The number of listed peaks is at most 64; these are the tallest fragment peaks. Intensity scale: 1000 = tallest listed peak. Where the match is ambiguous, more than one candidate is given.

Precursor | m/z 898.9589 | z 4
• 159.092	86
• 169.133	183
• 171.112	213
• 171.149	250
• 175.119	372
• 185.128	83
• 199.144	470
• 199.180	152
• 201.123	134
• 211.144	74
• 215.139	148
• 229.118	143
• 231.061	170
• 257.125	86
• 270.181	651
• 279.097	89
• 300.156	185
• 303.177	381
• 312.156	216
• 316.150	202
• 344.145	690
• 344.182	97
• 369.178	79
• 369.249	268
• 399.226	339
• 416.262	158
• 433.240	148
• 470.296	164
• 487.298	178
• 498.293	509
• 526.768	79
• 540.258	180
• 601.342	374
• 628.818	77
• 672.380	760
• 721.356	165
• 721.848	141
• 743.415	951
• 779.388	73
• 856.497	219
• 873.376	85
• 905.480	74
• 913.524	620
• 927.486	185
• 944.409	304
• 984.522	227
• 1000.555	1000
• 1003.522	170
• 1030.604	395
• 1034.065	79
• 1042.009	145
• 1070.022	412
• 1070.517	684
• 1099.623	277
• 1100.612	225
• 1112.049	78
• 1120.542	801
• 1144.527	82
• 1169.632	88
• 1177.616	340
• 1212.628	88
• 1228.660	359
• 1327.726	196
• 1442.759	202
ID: VVAVEPETSC[Carbamidomethyl]ALNAALTNGGPVDVEVSGIAANALGAR 99%
Mods: carbamidomethylation on C10
Precursor error: -3.8 ppm
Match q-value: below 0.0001
From protein: Pyridoxal-phosphate dependent enzyme family protein (SPO3341, Q5LN71)
Residues: 191-227
Taxon: Ruegeria pomeroyi
Observed mass: 3591.806 Da
Ions assigned:
• 159.092	86 "none"
• 169.133	183 "none"
• 171.112	213 "internal-VA"
• 171.149	250 "a2"
• 175.119	372 "y1"
• 185.128	83 "internal-AL"
• 199.144	470 "b2"
• 199.180	152 "none"
• 201.123	134 "internal-VE-CO"
• 211.144	74 "none"
• 215.139	148 "internal-LT"
• 229.118	143 "internal-VE"
• 231.061	170 "none"
• 257.125	86 "internal-NAA"
• 270.181	651 "b3"
• 279.097	89 "none"
• 300.156	185 "internal-AVE"
• 303.177	381 "y3"
• 312.156	216 "internal-PVD"
• 316.150	202 "internal-EVS"
• 344.145	690 "internal-DVE"
• 344.182	97 "none"
• 369.178	79 "internal-GPVD"
• 369.249	268 "b4"
• 399.226	339 "internal-VAVE"
• 416.262	158 "y4"
• 433.240	148 "none"
• 470.296	164 "a5"
• 487.298	178 "y5"
• 498.293	509 "b5"
• 526.768	79 "none"
• 540.258	180 "none"
• 601.342	374 "y6"
• 628.818	77 "none"
• 672.380	760 "y7"
• 721.356	165 "none"
• 721.848	141 "none"
• 743.415	951 "y8"
• 779.388	73 "none"
• 856.497	219 "y9"
• 873.376	85 "none"
• 905.480	74 "none"
• 913.524	620 "y10"
• 927.486	185 "none"
• 944.409	304 "none"
• 984.522	227 "y21^2"
• 1000.555	1000 "y11"
• 1003.522	170 "none"
• 1030.604	395 "none"
• 1034.065	79 "none"
• 1042.009	145 "none"
• 1070.022	412 "none"
• 1070.517	684 "none"
• 1099.623	277 "y12"
• 1100.612	225 "none"
• 1112.049	78 "none"
• 1120.542	801 "none"
• 1144.527	82 "none"
• 1169.632	88 "none"
• 1177.616	340 "none"
• 1212.628	88 "none"
• 1228.660	359 "y13"
• 1327.726	196 "y14"
• 1442.759	202 "y15"

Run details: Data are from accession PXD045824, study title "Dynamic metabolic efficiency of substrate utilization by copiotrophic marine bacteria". Species in the dataset: Alteromonas macleodii and Ruegeria pomeroyi DSS-3. Digestion of the proteins employed trypsin. Mass spectrometer: Orbitrap Fusion.